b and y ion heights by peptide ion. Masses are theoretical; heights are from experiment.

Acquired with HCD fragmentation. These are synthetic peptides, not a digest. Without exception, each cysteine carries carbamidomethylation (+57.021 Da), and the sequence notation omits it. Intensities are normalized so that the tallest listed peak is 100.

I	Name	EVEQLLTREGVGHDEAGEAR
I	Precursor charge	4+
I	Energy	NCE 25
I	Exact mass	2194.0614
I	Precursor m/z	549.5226
| m/z | rel_int | assignment |
| ---: | ---: | ---: |
| 532.929 | 100 | y15+++ |
| 656.324 | 96 | y18+++ |
| 570.624 | 80 | y16+++ |
| 495.234 | 68 | y14+++ |
| 613.310 | 44 | y17+++ |
| 650.645 | 32 | b18+++ |
| 919.461 | 32 | y17++ |
| 607.631 | 26 | b17+++ |
| 229.118 | 16 | b2 |
| 246.156 | 9 | y2 |
| 461.552 | 8 | y13+++ |
| 742.348 | 6 | y14++ |
| 564.944 | 5 | b15+++ |
| 175.119 | 4 | y1 |

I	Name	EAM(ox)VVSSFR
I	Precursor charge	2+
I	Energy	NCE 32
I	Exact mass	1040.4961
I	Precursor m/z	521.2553
| m/z | rel_int | assignment |
| ---: | ---: | ---: |
| 496.251 | 100 | y4 |
| 595.320 | 93 | y5 |
| 694.388 | 48 | y6 |
| 348.122 | 15 | b3 |
| 409.219 | 13 | y3 |
| 841.424 | 8 | y7 |
| 175.119 | 7 | y1 |
| 201.087 | 7 | b2 |
| 421.215 | 5 | y7++ |
| 322.187 | 4 | y2 |
| 447.191 | 3 | b4 |
| 456.734 | 1 | y8++ |
| 912.461 | 1 | y8 |
| 546.259 | 1 | b5 |
| 298.164 | 1 | y5++ |
| 347.698 | 1 | y6++ |

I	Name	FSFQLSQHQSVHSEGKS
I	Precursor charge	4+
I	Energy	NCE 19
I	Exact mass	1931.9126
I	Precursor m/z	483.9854
| m/z | rel_int | assignment |
| ---: | ---: | ---: |
| 566.945 | 100 | y15+++ |
| 595.955 | 76 | y16+++ |
| 479.733 | 33 | y9++ |
| 235.108 | 23 | b2 |
| 475.236 | 23 | y13+++ |
| 517.922 | 15 | y14+++ |
| 712.350 | 12 | y13++ |
| 437.541 | 7 | y12+++ |
| 655.808 | 6 | y12++ |
| 776.379 | 5 | y14++ |
| 476.234 | 5 | b12+++ |
| 548.258 | 5 | b14+++ |
| 548.263 | 5 | y10++ |
| 623.319 | 4 | b5 |
| 850.395 | 4 | b15++ |
| 507.241 | 3 | y5 |
| 510.235 | 2 | b4 |
| 322.654 | 2 | y6++ |
| 612.292 | 2 | y11++ |
| 609.964 | 1 | b16+++ |
| 505.244 | 1 | b13+++ |
| 365.844 | 1 | y10+++ |

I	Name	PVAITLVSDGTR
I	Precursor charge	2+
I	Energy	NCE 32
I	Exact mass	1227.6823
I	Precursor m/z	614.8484
| m/z | rel_int | assignment |
| ---: | ---: | ---: |
| 268.166 | 100 | b3 |
| 848.447 | 80 | y8 |
| 1032.568 | 70 | y10 |
| 197.128 | 60 | b2 |
| 333.188 | 36 | y3 |
| 634.315 | 32 | y6 |
| 747.400 | 29 | y7 |
| 961.531 | 27 | y9 |
| 535.247 | 22 | y5 |
| 381.250 | 21 | b4 |
| 175.119 | 14 | y1 |
| 482.297 | 11 | b5 |
| 1131.637 | 9 | y11 |
| 595.381 | 5 | b6 |
| 448.215 | 4 | y4 |
| 276.167 | 2 | y2 |

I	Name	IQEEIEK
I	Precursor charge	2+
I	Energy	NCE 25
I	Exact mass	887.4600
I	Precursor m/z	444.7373
| m/z | rel_int | assignment |
| ---: | ---: | ---: |
| 647.325 | 100 | y5 |
| 775.383 | 64 | y6 |
| 242.150 | 36 | b2 |
| 388.195 | 12 | y6++ |
| 276.155 | 9 | y2 |
| 518.282 | 9 | y4 |
| 147.113 | 7 | y1 |
| 389.239 | 7 | y3 |
| 500.235 | 4 | b4 |
| 371.193 | 3 | b3 |
| 613.319 | 1 | b5 |
| 742.362 | 1 | b6 |

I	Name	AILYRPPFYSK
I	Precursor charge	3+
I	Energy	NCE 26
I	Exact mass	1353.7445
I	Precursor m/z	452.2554
| m/z | rel_int | assignment |
| ---: | ---: | ---: |
| 585.819 | 100 | y9++ |
| 529.277 | 23 | y8++ |
| 185.128 | 12 | b2 |
| 234.145 | 9 | y2 |
| 738.382 | 5 | y6 |
| 147.113 | 5 | y1 |
| 642.361 | 4 | y10++ |
| 397.208 | 3 | y3 |
| 447.745 | 2 | y7++ |
| 894.483 | 1 | y7 |
| 1057.547 | 1 | y8 |
| 298.213 | 1 | b3 |
| 641.329 | 1 | y5 |
| 544.277 | 1 | y4 |
| 199.108 | 1 | y3++ |
| 369.695 | 1 | y6++ |

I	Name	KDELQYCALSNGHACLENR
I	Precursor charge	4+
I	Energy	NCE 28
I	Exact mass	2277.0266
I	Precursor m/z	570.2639
| m/z | rel_int | assignment |
| ---: | ---: | ---: |
| 671.320 | 100 | y12++ |
| 579.259 | 77 | y10++ |
| 635.802 | 60 | y11++ |
| 614.314 | 33 | b5 |
| 751.335 | 32 | y13++ |
| 777.378 | 25 | b6 |
| 762.356 | 18 | y6 |
| 535.743 | 18 | y9++ |
| 561.268 | 13 | b9++ |
| 1008.445 | 12 | b8 |
| 691.319 | 12 | y5 |
| 832.867 | 10 | y14++ |
| 486.256 | 9 | b4 |
| 478.722 | 9 | y8++ |
| 501.226 | 8 | y13+++ |
| 289.162 | 8 | y2 |
| 531.289 | 7 | y4 |
| 307.661 | 7 | b5++ |
| 175.119 | 6 | y1 |
| 450.211 | 6 | y7++ |
| 899.415 | 6 | y7 |
| 373.172 | 6 | b3 |
| 956.437 | 6 | y8 |
| 424.203 | 5 | y11+++ |
| 389.193 | 3 | b6++ |
| 937.408 | 3 | b7 |
| 469.208 | 3 | b7++ |
| 244.129 | 2 | b2 |
| 418.204 | 2 | y3 |
| 1157.512 | 2 | y10 |
| 504.726 | 2 | b8++ |

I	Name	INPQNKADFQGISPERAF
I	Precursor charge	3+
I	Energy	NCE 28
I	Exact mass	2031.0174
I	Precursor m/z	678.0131
| m/z | rel_int | assignment |
| ---: | ---: | ---: |
| 902.952 | 100 | y16++ |
| 706.352 | 66 | y6 |
| 619.320 | 45 | y5 |
| 876.457 | 45 | y8 |
| 228.134 | 34 | b2 |
| 707.360 | 17 | b13++ |
| 819.436 | 10 | y7 |
| 353.680 | 9 | y6++ |
| 310.164 | 9 | y5++ |
| 669.328 | 8 | y12++ |
| 166.086 | 7 | y1 |
| 1004.516 | 6 | y9 |
| 790.397 | 6 | y14++ |
| 607.302 | 5 | b11++ |
| 854.426 | 4 | y15++ |
| 959.974 | 4 | y17++ |
| 522.267 | 4 | y4 |
| 1266.611 | 4 | y11 |
| 1337.648 | 4 | y12 |
| 1151.584 | 3 | y10 |
| 393.224 | 3 | y3 |
| 1213.596 | 3 | b11 |
| 881.448 | 2 | b8 |
| 1028.516 | 2 | b9 |
| 567.289 | 2 | b5 |
| 578.791 | 2 | b10++ |
| 733.375 | 2 | y13++ |
| 502.762 | 2 | y9++ |
| 633.809 | 2 | y11++ |
| 1579.786 | 1 | y14 |
| 576.296 | 1 | y10++ |

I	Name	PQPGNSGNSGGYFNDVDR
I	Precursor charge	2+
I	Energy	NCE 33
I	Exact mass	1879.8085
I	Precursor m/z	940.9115
| m/z | rel_int | assignment |
| ---: | ---: | ---: |
| 828.356 | 100 | y16++ |
| 226.119 | 46 | b2 |
| 1655.704 | 45 | y16 |
| 1042.459 | 19 | y9 |
| 175.119 | 19 | y1 |
| 389.214 | 18 | y3 |
| 1129.491 | 17 | y10 |
| 1387.587 | 15 | y13 |
| 1300.555 | 15 | y12 |
| 765.353 | 11 | y6 |
| 985.437 | 10 | y8 |
| 618.284 | 10 | y5 |
| 1243.534 | 8 | y11 |
| 1558.652 | 7 | y15 |
| 928.416 | 7 | y7 |
| 504.241 | 5 | y4 |
| 1501.630 | 5 | y14 |
| 290.146 | 4 | y2 |
| 752.332 | 3 | b8 |

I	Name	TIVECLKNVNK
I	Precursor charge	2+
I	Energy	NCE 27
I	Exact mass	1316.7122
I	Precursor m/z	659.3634
| m/z | rel_int | assignment |
| ---: | ---: | ---: |
| 552.298 | 100 | y9++ |
| 215.139 | 73 | b2 |
| 1103.588 | 43 | y9 |
| 1004.519 | 32 | y8 |
| 261.156 | 23 | y2 |
| 875.477 | 20 | y7 |
| 314.207 | 17 | b3 |
| 474.267 | 17 | y4 |
| 602.362 | 14 | y5 |
| 147.113 | 14 | y1 |
| 502.763 | 13 | y8++ |
| 1057.571 | 11 | b9 |
| 715.446 | 9 | y6 |
| 608.840 | 9 | y10++ |
| 958.503 | 7 | b8 |
| 443.250 | 7 | b4 |
| 438.242 | 6 | y7++ |
| 1171.614 | 5 | b10 |
| 360.224 | 5 | y3 |
| 844.460 | 4 | b7 |
| 603.281 | 3 | b5 |
| 716.365 | 3 | b6 |
| 479.755 | 1 | b8++ |
| 529.289 | 1 | b9++ |